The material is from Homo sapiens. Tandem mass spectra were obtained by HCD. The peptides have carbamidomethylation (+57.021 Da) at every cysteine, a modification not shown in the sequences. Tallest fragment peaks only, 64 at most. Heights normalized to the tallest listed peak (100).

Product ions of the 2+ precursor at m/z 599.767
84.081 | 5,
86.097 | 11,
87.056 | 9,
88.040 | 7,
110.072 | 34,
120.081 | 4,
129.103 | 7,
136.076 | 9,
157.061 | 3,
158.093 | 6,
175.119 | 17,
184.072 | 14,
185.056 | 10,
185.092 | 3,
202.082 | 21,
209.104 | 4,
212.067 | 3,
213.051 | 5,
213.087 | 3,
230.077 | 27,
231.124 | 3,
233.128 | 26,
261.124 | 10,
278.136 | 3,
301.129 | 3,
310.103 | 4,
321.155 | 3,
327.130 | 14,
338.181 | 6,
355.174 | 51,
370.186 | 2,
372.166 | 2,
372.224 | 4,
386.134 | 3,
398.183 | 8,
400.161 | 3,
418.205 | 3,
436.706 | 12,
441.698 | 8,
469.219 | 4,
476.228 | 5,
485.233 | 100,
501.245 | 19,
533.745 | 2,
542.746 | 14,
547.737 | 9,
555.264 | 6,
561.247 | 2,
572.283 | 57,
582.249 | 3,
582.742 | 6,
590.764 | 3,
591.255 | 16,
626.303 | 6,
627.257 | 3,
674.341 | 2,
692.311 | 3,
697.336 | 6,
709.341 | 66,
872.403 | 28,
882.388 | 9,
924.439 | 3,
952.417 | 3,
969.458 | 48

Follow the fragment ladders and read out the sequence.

Precursor: m/z 599.767; charge: 2+; neutral mass: 1197.519 Da.

y series | from C-terminus | start H2O + H+ (19.018):
y1 175.119: +156.101 = R
y2 338.181: +163.062 = Y
y3 501.245: +163.064 = Y
y4 572.283: +71.038 = A
y5 709.341: +137.058 = H
y6 872.403: +163.062 = Y
y7 969.458: +97.055 = P
Step from the last y ion to MH+: 229.07 = possibly D + N (order not shown)

Beginning at a proton (1.007), read the b ions from the N-terminus:
b2 230.077: +229.070 = possibly D + N (order not shown)
b3 327.130: +97.053 = P
b5 627.257: +300.127 = possibly H + Y, or N + W (order not shown)

The steps fix <229.070>PYHAYYR, where a mass stands for residues that they leave open.

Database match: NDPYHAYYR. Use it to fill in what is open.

229.070: ND, 229.070 by calculation
Calculated mass 1197.520 Da; observed 1197.519 Da.

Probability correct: 0.99
Identified fragments:
485.233 y7²⁺
709.341 y5
572.283 y4
355.174 y5²⁺
969.458 y7
110.072 imm(H)
872.403 y6
230.077 b2
233.128 internal-PY-CO
202.082 a2
501.245 y3
175.119 y1
591.255 prec-NH3²⁺
327.130 b3
542.746 y8²⁺
436.706 y6²⁺
261.124 internal-PY
136.076 imm(Y)
87.056 a1
398.183 internal-PYH
88.040 imm(D)
338.181 y2
158.093 y1-NH3
213.051 b2-NH3
310.103 b3-NH3
209.104 internal-HA
469.219 internal-PYHA
212.067 b2-H2O
321.155 y2-NH3
590.764 prec-H2O²⁺
185.092 internal-DP-CO
692.311 y5-NH3
301.129 internal-YH
627.257 b5
213.087 internal-DP
372.166 internal-YHA
533.745 y8-H2O²⁺